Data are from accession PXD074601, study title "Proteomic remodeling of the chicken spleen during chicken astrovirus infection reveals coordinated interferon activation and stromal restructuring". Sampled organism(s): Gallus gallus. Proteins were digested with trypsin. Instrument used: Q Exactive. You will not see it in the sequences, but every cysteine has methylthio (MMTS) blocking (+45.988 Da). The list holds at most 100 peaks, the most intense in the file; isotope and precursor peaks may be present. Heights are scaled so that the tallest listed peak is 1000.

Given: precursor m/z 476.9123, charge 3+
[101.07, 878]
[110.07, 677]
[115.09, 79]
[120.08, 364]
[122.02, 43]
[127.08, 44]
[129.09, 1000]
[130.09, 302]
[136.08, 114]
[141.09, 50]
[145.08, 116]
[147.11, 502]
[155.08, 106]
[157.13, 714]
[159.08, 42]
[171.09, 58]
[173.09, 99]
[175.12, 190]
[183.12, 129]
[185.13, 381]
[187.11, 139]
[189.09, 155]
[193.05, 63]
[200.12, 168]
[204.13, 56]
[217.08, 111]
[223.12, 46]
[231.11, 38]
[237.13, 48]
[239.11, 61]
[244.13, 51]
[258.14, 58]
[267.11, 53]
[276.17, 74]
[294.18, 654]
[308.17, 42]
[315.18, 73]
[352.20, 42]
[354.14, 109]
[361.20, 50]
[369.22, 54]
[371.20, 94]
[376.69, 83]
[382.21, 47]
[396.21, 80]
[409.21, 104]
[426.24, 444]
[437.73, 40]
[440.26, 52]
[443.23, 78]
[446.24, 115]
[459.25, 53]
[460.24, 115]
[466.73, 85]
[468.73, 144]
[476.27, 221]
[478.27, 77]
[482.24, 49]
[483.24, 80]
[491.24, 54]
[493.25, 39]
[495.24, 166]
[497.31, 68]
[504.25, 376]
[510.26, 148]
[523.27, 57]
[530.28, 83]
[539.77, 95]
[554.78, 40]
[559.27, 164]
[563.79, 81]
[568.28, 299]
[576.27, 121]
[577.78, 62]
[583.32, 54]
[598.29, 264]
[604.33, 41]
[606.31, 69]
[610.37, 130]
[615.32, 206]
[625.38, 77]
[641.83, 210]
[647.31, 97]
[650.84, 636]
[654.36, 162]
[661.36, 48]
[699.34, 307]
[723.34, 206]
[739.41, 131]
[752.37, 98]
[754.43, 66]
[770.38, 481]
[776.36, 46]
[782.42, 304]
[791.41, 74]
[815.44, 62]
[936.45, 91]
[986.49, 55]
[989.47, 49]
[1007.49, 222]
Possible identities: {"GAASRPIEHTDFK": "99%"}
Mods: none; Chemical formula: C62H97N19O20; Calculated monoisotopic mass: 1427.7157 Da; Precursor mass error: -0.5 ppm; Intensity explained: 38%; Bond coverage: 9 of 12; Observed mass: 1427.715 Da
Annotated peaks: 101.07 a2+ | 110.07 imm(H) | 120.08 imm(F) | 130.09 y1-NH3+ | 147.11 y1+ | 294.18 y2+ | 315.18 int(ASR) | 354.14 int(HTD) | 409.21 y3+ | 443.23 b5+ | 460.24 b9++ | 510.26 y4+ | 559.27 b11-H2O++ | 568.28 b11++ | 606.31 y10-H2O++ | 615.32 y10++ | 641.83 y11-H2O++ | 647.31 y5+ | 650.84 y11++ | 776.36 y6+ | 782.42 b8+ | 986.49 y8+